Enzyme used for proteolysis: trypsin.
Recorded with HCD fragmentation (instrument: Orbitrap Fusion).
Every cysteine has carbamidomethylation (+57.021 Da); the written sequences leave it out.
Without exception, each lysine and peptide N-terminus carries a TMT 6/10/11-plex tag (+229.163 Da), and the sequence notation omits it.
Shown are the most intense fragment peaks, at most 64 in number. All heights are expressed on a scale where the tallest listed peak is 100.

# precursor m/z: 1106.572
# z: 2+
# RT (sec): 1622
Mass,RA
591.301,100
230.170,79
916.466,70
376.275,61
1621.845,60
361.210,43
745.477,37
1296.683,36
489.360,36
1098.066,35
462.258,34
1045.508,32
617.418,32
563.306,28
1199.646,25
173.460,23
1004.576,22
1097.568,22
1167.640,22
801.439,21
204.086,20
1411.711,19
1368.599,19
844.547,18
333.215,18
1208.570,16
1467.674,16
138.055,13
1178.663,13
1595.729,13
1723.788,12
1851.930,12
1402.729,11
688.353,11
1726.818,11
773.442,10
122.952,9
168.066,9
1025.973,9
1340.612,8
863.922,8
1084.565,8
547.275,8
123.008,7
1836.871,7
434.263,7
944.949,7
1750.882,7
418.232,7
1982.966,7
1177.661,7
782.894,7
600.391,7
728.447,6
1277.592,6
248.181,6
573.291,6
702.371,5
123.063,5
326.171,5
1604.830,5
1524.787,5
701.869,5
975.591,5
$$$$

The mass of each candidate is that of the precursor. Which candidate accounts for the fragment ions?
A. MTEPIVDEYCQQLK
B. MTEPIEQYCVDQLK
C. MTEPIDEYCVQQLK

MTEPIDEYCVQQLK, listed as C. Count the b and y ions that match: 18 for A, 16 for B and 26 for C.

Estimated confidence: 99%
Fragment annotation:
230.170	tag ion
326.171	internal PID
333.215	a1
361.210	b1
376.275	y1
434.263	a2
462.258	b2
489.360	y2
563.306	a3
573.291	b3-H2O
591.301	b3
600.391	y3-NH3
617.418	y3
688.353	b4
728.447	y4-NH3
745.477	y4
773.442	a5
801.439	b5
844.547	y5
916.466	b6
1004.576	y6
1045.508	b7
1097.568	precursor-H2O++
1098.066	precursor-NH3++
1167.640	y7
1208.570	b8
1296.683	y8
1340.612	a9
1368.599	b9
1411.711	y9
1467.674	b10
1524.787	y10
1595.729	b11
1604.830	y11-NH3
1621.845	y11
1723.788	b12
1750.882	y12
1836.871	b13
1851.930	y13